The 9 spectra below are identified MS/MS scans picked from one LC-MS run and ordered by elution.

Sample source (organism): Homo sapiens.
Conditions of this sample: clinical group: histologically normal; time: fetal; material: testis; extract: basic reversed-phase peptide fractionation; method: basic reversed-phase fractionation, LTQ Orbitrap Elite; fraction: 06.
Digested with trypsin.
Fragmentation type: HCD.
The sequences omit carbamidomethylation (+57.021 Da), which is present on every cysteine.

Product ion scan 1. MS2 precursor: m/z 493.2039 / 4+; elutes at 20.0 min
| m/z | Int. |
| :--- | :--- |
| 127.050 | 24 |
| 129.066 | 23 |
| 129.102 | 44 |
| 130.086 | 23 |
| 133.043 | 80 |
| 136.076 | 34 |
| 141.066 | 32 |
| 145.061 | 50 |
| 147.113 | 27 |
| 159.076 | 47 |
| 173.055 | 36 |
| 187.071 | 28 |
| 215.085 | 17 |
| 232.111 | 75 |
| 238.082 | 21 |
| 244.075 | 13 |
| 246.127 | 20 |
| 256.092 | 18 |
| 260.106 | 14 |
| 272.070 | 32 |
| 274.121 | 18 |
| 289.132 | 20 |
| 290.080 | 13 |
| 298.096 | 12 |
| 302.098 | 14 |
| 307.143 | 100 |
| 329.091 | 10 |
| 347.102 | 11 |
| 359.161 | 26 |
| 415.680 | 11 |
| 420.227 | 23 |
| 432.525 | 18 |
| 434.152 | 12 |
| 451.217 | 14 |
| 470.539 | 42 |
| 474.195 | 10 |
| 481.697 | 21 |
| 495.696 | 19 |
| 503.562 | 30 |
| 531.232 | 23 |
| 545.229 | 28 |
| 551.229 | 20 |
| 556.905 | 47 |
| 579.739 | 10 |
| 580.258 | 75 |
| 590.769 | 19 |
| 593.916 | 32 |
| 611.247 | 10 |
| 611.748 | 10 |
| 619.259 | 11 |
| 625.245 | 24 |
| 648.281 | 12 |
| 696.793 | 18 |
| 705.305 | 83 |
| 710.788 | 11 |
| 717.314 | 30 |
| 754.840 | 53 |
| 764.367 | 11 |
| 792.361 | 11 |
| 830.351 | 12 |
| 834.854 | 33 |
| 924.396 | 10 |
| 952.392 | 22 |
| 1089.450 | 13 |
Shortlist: {"N(+0.98)GECVNDRGSYHCICK": "99%"}
Peak annotations:
147.113 → y1
307.143 → y2
420.227 → y3
580.258 → y4
717.314 → y5
359.161 → y5 2+
590.769 → y9 2+
648.281 → y10 2+
432.525 → y10 3+
705.305 → y11 2+
470.539 → y11 3+
754.840 → y12 2+
503.562 → y12 3+
834.854 → y13 2+
556.905 → y13 3+
173.055 → b2
302.098 → b3
129.102 → y1-H2O
130.086 → y1-NH3
289.132 → y2-H2O
696.793 → y11-NH3 2+
145.061 → a2
159.076 → internal GE-CO
187.071 → internal GE
232.111 → internal CV-CO
246.127 → internal CI-CO
260.106 → internal CV
272.070 → internal EC-H2O
274.121 → internal CI
290.080 → internal EC
298.096 → internal HC
329.091 → internal GEC-H2O
347.102 → internal GEC
434.152 → internal CIC
133.043 → imm(C(cam))
136.076 → imm(Y)

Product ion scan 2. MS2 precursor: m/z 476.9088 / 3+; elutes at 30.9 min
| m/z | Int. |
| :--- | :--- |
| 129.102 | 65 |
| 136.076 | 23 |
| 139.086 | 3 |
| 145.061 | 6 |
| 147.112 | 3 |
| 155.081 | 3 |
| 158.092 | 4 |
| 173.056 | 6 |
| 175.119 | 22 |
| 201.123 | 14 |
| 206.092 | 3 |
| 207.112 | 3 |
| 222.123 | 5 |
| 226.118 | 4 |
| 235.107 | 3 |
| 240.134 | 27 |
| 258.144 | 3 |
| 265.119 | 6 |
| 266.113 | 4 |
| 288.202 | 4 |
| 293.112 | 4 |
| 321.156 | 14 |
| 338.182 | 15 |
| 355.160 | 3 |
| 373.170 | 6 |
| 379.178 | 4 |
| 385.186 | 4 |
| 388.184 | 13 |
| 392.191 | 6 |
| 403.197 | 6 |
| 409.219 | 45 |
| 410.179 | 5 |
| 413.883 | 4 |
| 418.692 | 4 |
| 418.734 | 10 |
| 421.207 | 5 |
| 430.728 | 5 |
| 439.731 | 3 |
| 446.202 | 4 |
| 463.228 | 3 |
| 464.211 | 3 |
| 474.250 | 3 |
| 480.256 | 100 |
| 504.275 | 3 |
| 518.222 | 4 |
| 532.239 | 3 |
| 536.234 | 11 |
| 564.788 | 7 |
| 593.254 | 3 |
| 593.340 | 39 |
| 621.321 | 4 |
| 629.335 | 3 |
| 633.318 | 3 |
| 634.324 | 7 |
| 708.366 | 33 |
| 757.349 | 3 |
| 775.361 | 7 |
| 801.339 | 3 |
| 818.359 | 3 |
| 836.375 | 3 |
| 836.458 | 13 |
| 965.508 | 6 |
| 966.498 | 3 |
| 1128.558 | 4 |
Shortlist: {"(+43.01)-EKYEKDIAAYR": "99%"}
Peak annotations:
175.119 → y1
338.182 → y2
409.219 → y3
480.256 → y4
593.340 → y5
708.366 → y6
836.458 → y7
418.734 → y7 2+
965.508 → y8
1128.558 → y9
564.788 → y9 2+
173.056 → b1
464.211 → b3
593.254 → b4
836.375 → b6
418.692 → b6 2+
158.092 → y1-NH3
321.156 → y2-NH3
392.191 → y3-NH3
463.228 → y4-NH3
474.250 → y8-H2O 2+
446.202 → b3-H2O
818.359 → b6-H2O
410.179 → b6-NH3 2+
145.061 → a1
207.112 → internal AY-CO
235.107 → internal AY
240.134 → internal EK-H2O
258.144 → internal EK
265.119 → internal YE-CO
293.112 → internal YE
355.160 → internal EKD-H2O
373.170 → internal EKD
403.197 → internal KYE-H2O
421.207 → internal KYE
536.234 → internal YEKD
136.076 → imm(Y)

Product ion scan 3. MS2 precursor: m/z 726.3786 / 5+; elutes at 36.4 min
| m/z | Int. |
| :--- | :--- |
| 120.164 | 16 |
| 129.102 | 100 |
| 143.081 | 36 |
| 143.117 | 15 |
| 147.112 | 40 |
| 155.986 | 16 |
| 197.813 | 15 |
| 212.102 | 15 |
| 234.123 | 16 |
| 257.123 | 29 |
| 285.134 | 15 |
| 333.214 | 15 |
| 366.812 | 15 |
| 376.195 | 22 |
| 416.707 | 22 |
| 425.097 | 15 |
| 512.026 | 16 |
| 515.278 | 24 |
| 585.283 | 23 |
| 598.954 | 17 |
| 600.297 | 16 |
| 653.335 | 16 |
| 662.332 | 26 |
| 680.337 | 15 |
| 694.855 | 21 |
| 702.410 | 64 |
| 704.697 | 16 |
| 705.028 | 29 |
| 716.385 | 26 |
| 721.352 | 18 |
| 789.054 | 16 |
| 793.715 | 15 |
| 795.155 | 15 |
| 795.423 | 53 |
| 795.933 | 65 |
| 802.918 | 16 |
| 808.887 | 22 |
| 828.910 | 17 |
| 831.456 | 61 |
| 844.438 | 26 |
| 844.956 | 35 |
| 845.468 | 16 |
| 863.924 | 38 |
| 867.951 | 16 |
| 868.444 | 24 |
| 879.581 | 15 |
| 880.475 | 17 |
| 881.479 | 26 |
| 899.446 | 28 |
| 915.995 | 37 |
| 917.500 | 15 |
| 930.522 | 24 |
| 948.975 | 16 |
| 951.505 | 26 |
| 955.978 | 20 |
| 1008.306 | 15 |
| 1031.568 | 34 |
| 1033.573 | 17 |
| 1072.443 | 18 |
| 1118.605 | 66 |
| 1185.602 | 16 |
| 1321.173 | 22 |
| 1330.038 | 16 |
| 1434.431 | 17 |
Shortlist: {"AANFENHSGKLGATAEKAAAVGTANKSTVEGIQASVK": "90%"}
Peak annotations:
147.112 → y1
333.214 → y3
702.410 → y7
831.456 → y8
930.522 → y9
1031.568 → y10
1118.605 → y11
716.385 → y14 2+
795.423 → y16 2+
844.956 → y17 2+
880.475 → y18 2+
915.995 → y19 2+
951.505 → y20 2+
143.081 → b2
257.123 → b3
585.283 → b11 2+
863.924 → b17 2+
899.446 → b18 2+
680.337 → b21 3+
129.102 → y1-H2O
515.278 → y5-NH3

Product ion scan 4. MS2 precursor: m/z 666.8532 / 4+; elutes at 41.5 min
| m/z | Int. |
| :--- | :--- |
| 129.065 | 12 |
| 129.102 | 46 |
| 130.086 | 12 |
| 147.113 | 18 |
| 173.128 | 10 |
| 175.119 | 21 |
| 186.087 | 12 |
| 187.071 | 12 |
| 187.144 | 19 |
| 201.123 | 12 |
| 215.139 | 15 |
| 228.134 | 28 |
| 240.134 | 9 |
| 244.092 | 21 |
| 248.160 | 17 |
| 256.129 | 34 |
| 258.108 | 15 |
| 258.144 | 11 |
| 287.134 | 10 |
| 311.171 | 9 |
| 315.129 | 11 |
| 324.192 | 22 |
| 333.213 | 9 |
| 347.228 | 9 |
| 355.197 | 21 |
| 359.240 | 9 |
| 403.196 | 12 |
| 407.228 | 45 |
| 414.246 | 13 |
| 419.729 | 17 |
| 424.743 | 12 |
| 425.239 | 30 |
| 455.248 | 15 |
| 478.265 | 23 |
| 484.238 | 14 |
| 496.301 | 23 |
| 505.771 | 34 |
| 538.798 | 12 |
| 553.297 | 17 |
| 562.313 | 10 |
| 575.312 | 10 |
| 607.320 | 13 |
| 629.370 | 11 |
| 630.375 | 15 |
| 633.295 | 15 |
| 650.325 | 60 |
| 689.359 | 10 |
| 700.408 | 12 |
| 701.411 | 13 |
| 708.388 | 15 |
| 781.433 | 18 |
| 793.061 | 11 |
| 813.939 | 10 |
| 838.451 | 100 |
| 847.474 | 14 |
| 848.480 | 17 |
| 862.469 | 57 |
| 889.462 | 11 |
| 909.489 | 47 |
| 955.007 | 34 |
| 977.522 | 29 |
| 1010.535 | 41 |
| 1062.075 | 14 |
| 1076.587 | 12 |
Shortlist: {"AGGEAGVTLGQPHLSRQDLTTLDVTK": "90%"}
Peak annotations:
147.113 → y1
248.160 → y2
347.228 → y3
813.939 → y14 2+
862.469 → y15 2+
575.312 → y15 3+
955.007 → y17 2+
1062.075 → y19 2+
708.388 → y19 3+
129.065 → b2
186.087 → b3
315.129 → b4
129.102 → y1-H2O
130.086 → y1-NH3
287.134 → a4

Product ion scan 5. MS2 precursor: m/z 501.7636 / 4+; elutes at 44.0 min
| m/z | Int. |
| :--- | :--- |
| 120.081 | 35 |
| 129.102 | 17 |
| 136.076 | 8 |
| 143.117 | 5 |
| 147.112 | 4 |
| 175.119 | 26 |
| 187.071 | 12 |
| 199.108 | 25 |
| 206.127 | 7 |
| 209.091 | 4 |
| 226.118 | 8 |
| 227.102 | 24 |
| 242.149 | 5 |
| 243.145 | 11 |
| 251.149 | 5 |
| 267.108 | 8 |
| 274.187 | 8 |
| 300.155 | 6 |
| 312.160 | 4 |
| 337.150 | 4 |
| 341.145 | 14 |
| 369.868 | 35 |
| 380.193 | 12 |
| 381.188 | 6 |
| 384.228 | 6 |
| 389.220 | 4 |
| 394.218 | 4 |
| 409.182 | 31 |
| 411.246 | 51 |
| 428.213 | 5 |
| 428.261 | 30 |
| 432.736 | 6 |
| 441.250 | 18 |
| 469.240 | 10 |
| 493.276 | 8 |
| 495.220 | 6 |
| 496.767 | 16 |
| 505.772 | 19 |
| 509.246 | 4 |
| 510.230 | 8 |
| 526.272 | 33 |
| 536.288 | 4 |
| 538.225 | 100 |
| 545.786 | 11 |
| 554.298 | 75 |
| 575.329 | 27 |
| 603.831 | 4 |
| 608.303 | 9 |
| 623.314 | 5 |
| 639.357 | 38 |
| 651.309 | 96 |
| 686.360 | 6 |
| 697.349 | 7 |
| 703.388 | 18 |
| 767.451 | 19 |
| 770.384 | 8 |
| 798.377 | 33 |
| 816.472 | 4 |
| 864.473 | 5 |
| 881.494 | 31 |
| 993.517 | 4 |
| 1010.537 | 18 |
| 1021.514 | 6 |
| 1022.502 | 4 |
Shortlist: {"(+43.01)-DIHELFVPENKLDHVR": "99%"}
Peak annotations:
175.119 → y1
274.187 → y2
411.246 → y3
206.127 → y3 2+
526.272 → y4
639.357 → y5
767.451 → y6
384.228 → y6 2+
881.494 → y7
441.250 → y7 2+
1010.537 → y8
505.772 → y8 2+
554.298 → y9 2+
369.868 → y9 3+
603.831 → y10 2+
409.182 → b3
538.225 → b4
651.309 → b5
798.377 → b6
394.218 → y3-NH3
509.246 → y4-NH3
864.473 → y7-NH3
432.736 → y7-NH3 2+
993.517 → y8-NH3
496.767 → y8-H2O 2+
545.786 → y9-NH3 2+
381.188 → a3
510.230 → a4
623.314 → a5
770.384 → a6
199.108 → internal PE-CO
209.091 → internal PE-H2O
227.102 → internal PE
243.145 → internal NK
251.149 → internal IH
267.108 → internal HE
341.145 → internal PEN
380.193 → internal IHE
469.240 → internal PENK
493.276 → internal IHEL
697.349 → internal PENKLD
120.081 → imm(F)

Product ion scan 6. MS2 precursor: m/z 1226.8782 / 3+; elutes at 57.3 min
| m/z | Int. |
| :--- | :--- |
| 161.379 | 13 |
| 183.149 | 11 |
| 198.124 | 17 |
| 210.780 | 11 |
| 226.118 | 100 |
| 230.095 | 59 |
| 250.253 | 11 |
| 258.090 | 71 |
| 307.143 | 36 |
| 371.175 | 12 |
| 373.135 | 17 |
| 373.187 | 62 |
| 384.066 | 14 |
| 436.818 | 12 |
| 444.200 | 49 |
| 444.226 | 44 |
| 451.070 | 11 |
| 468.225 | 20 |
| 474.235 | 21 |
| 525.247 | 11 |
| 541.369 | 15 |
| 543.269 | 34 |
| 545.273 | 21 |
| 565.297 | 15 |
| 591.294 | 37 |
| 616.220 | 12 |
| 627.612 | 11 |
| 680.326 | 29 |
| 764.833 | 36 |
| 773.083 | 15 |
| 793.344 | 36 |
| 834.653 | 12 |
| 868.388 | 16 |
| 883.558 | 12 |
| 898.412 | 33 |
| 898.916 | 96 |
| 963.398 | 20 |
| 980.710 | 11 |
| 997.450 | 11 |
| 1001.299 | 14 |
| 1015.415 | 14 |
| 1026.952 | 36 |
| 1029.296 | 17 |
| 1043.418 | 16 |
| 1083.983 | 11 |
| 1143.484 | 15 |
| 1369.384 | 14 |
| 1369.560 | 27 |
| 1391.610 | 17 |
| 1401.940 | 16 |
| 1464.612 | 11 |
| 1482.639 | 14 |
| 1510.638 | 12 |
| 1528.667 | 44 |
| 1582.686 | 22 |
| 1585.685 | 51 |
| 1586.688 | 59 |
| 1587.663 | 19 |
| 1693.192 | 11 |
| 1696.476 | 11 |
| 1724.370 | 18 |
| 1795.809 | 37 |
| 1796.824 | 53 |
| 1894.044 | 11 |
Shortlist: {"(+43.01)-TPQFAFYNEDQELPCPLGPGECYELHVHCK": "90%"}
Peak annotations:
307.143 → y2
444.200 → y3
543.269 → y4
680.326 → y5
1528.667 → y12
764.833 → y12 2+
1585.685 → y13
793.344 → y13 2+
1795.809 → y15
1026.952 → y17 2+
898.412 → b7
1510.638 → y12-H2O
371.175 → internal LPC
373.135 → internal EDQ
373.187 → internal PQF
468.225 → internal LPCP
525.247 → internal PCPLG
591.294 → internal PQFAF
1586.688 → y13 M+1
1796.824 → y15 M+1

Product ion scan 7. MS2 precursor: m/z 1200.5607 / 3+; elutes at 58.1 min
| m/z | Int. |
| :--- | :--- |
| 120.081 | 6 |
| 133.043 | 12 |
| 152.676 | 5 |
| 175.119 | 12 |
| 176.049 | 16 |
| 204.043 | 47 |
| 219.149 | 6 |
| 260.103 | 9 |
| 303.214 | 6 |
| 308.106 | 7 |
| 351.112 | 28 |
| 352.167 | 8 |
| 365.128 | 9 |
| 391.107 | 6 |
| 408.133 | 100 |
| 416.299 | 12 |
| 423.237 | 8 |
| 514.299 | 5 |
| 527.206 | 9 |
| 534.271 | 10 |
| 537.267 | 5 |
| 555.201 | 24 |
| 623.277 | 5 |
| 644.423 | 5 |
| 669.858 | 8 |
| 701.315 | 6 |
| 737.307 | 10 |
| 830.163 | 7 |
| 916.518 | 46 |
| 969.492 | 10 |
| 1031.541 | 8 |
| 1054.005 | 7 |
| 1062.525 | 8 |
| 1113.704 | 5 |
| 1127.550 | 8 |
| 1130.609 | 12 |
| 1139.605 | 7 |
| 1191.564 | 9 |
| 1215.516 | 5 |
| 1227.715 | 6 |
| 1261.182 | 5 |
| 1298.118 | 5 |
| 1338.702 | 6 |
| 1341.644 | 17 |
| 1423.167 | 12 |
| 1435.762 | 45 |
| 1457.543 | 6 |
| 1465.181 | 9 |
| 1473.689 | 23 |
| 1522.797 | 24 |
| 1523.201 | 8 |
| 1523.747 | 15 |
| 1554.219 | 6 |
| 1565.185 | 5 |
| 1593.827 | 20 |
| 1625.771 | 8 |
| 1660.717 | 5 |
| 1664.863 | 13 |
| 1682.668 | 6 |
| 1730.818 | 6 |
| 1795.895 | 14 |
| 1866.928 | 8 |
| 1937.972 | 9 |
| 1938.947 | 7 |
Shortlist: {"(+43.01)-CFGFVTYSNVEEADAAMAASPHAVDGNTVELKR": "99%"}
Peak annotations:
175.119 → y1
303.214 → y2
416.299 → y3
916.518 → y8
1031.541 → y9
1130.609 → y10
1338.702 → y12
669.858 → y12 2+
1435.762 → y13
1522.797 → y14
1593.827 → y15
1664.863 → y16
1795.895 → y17
1866.928 → y18
1937.972 → y19
969.492 → y19 2+
1062.525 → y21 2+
1191.564 → y23 2+
1298.118 → y25 2+
1341.644 → y26 2+
1423.167 → y27 2+
1473.689 → y28 2+
204.043 → b1
351.112 → b2
408.133 → b3
555.201 → b4
1054.005 → y21-NH3 2+
1465.181 → y28-NH3 2+
737.307 → b6-H2O
176.049 → a1
527.206 → a4
352.167 → internal FGF
120.081 → imm(F)
133.043 → imm(C(cam))

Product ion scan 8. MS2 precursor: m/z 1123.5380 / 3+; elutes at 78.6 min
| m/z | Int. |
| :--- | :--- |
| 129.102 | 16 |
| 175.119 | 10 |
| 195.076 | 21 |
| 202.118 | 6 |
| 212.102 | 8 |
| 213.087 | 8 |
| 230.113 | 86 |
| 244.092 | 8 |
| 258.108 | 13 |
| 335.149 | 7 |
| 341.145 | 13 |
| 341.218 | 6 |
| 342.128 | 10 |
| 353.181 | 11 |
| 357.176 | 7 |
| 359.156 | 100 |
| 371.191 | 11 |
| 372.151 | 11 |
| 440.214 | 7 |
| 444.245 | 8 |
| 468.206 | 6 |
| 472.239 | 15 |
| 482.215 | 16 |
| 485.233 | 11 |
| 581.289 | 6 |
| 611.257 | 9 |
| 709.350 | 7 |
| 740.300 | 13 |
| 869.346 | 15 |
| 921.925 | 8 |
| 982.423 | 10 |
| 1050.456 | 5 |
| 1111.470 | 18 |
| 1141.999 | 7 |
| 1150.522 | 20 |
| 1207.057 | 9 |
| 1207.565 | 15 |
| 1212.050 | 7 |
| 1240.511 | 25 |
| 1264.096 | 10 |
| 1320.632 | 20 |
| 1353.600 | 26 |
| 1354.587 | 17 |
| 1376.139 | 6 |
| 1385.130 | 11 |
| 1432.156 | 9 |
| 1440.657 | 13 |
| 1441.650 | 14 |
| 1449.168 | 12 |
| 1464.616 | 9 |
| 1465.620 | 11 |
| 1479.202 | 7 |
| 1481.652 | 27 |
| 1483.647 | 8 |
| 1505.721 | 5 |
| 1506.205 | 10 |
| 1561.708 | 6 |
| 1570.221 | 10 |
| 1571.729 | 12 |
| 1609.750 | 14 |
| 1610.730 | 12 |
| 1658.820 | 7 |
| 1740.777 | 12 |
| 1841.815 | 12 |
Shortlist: {"TQEIQENLLSLEETMKQLEELEEEFCR": "99%"}
Peak annotations:
175.119 → y1
335.149 → y2
482.215 → y3
611.257 → y4
740.300 → y5
869.346 → y6
982.423 → y7
1111.470 → y8
1240.511 → y9
1353.600 → y10
1481.652 → y11
1609.750 → y12
1740.777 → y13
1841.815 → y14
1050.456 → y16 2+
1150.522 → y18 2+
1207.057 → y19 2+
1320.632 → y21 2+
1385.130 → y22 2+
1449.168 → y23 2+
1505.721 → y24 2+
1570.221 → y25 2+
230.113 → b2
359.156 → b3
472.239 → b4
1464.616 → y11-NH3
1141.999 → y18-NH3 2+
1376.139 → y22-H2O 2+
1440.657 → y23-NH3 2+
1561.708 → y25-NH3 2+
212.102 → b2-H2O
213.087 → b2-NH3
341.145 → b3-H2O
342.128 → b3-NH3
202.118 → a2
444.245 → a4
244.092 → internal EN
258.108 → internal QE
341.218 → internal NLL
353.181 → internal QEI-H2O
357.176 → internal ENL
371.191 → internal QEI
372.151 → internal QEN
485.233 → internal IQEN
1207.565 → y19 2+ M+1
1465.620 → y11-NH3 M+1

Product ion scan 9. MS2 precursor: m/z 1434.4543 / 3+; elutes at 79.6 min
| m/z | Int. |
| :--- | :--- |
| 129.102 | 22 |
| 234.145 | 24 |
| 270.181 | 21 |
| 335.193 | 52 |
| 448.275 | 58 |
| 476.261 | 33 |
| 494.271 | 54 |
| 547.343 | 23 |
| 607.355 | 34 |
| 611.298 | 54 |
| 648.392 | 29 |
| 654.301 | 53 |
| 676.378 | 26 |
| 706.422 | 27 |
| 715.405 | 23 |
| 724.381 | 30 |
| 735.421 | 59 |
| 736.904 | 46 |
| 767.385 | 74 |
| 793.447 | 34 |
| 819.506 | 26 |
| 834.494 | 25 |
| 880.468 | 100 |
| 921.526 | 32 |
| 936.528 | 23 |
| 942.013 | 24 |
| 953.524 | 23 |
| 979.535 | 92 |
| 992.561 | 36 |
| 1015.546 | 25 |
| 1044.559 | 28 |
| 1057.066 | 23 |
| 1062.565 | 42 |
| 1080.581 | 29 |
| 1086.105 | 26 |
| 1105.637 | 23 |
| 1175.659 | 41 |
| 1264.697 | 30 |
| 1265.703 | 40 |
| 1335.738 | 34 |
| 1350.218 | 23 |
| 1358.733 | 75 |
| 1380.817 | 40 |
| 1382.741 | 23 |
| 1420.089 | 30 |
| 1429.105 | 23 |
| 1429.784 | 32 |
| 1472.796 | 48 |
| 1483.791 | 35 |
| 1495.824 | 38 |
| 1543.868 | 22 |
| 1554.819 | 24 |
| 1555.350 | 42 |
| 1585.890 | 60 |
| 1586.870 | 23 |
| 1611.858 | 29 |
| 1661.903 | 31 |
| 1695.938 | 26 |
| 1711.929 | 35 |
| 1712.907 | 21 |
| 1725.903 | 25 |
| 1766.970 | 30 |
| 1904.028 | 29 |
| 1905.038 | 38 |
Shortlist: {"(+43.01)-LLSHCLLVTLAAHLPAEFTPAVHASLDKFLASVSTVLTSK": "99%"}
Peak annotations:
234.145 → y2
335.193 → y3
448.275 → y4
547.343 → y5
648.392 → y6
735.421 → y7
834.494 → y8
921.526 → y9
992.561 → y10
1105.637 → y11
1380.817 → y13
1495.824 → y14
1695.938 → y16
1766.970 → y17
1904.028 → y18
1086.105 → y21 2+
1358.733 → y26 2+
1483.791 → y28 2+
1554.819 → y30 2+
1661.903 → y32 2+
270.181 → b2
494.271 → b4
654.301 → b5
767.385 → b6
880.468 → b7
979.535 → b8
1080.581 → b9
1264.697 → b11
1335.738 → b12
1472.796 → b13
736.904 → b13 2+
1585.890 → b14
793.447 → b14 2+
942.013 → b17 2+
1015.546 → b18 2+
1350.218 → y26-NH3 2+
476.261 → b4-H2O
1062.565 → b9-H2O
1175.659 → b10-H2O
1057.066 → b19-H2O 2+
1725.903 → b32-NH3 2+
129.102 → a1
1265.703 → b11 M+1
1905.038 → y18 M+1